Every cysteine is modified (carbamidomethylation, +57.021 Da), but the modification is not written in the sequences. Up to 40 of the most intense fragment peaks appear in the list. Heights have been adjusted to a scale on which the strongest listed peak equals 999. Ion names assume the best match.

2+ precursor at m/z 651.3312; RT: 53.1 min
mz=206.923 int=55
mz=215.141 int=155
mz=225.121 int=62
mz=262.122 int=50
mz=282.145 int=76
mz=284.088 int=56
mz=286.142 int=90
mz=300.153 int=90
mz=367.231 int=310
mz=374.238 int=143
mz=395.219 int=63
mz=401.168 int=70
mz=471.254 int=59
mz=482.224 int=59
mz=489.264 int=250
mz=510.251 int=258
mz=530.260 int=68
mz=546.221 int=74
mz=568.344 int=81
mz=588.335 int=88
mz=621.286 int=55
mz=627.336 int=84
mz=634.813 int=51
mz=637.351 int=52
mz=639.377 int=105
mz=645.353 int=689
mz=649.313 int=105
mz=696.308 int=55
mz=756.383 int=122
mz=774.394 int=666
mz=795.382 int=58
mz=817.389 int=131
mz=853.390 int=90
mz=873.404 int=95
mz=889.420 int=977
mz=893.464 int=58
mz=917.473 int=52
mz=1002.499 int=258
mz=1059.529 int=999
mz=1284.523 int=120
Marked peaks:
y3 +NLK 374.24
y4 +D 489.26
y5 +V 588.34
y6 +G 645.35
y7 +E 774.39
y8 +D 889.42
y9 +L 1002.50
y10 +G 1059.53
y10²⁺ 530.26
b3 +ELG 300.15
y4-H2O 471.25
y6-H2O 627.34
y7-H2O 756.38
b2-H2O 225.12
b3-H2O 282.15
b5-H2O 510.25
b7-H2O 696.31
b8-H2O 795.38
a2 215.14
Suggested sequence: ELGLDEGVDNLK
Est. probability: 99%
Lower-ranked matches: none close
Mods: none
Mass error: -2.5 ppm
Intensity explained: 74%
Bond coverage: 8 of 11
From protein: DnaJ homolog subfamily C member 9 (DNAJC9, A0A3Q1NAY5)
Position in protein: 206-217
Measured neutral mass: 1300.648 Da

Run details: Sample: Bos taurus. Experimental condition: strain: Holstein (donor dams); material: pooled embryos; setting: developed in vivo; time: blastocyst. The proteins underwent trypsin digestion. Note that the instrument was timsTOF Pro.